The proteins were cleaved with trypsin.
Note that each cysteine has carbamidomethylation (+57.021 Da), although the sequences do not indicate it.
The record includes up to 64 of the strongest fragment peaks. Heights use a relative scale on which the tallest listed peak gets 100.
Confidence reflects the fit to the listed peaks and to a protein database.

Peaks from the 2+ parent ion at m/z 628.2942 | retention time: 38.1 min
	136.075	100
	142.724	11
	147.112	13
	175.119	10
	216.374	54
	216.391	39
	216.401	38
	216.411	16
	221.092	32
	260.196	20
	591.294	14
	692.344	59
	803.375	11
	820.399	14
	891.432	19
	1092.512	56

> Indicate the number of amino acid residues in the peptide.
The peptide has 12 residues.

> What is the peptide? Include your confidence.
YGGSAQTSEDLK
P(correct): 99%
Runners-up: none in contention

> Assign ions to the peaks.
147.11 y1
260.20 y2
591.29 y5
692.34 y6
820.40 y7
891.43 y8
1092.51 y11
221.09 b2
803.38 y7-NH3
136.08 Y immonium